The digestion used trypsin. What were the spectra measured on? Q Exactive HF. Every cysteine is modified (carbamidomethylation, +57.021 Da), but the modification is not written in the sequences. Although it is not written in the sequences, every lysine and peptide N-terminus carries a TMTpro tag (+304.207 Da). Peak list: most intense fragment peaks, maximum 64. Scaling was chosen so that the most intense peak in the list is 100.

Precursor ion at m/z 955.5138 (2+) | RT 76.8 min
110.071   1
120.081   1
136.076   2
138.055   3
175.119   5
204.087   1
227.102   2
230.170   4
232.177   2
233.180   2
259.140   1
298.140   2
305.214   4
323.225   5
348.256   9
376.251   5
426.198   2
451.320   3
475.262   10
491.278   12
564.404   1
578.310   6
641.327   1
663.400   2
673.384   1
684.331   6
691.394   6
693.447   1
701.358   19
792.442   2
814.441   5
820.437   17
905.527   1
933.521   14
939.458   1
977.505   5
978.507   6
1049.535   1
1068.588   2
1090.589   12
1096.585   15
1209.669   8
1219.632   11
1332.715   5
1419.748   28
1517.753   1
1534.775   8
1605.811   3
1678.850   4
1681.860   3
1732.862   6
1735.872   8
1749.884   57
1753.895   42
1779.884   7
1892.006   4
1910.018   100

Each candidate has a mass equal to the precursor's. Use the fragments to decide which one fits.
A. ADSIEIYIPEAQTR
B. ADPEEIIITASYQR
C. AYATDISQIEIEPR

Chosen: A (ADSIEIYIPEAQTR). Per candidate, the matched b and y ions number 18 for A, 5 for B and 3 for C.

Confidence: very strong, 99%
Labelled peaks:
1910.018  p
1419.748  y12
701.358  y6
820.437  b5
1096.585  b7
933.521  b6
1090.589  y9
491.278  b2
1219.632  y10
475.262  y4
348.256  a1
1209.669  b8
1534.775  y13
578.310  b3
684.331  y6-NH3
691.394  b4
978.507  y8 iso1
814.441  y7
376.251  b1
977.505  y8
1332.715  y11
175.119  y1
305.214  tag ion
663.400  a4
298.140  internal-PEA
136.076  imm Y
426.198  internal-PEAQ
227.102  internal-PE
1068.588  a7
792.442  a5
1517.753  y13-NH3
259.140  y2-NH3
905.527  a6
673.384  b4-H2O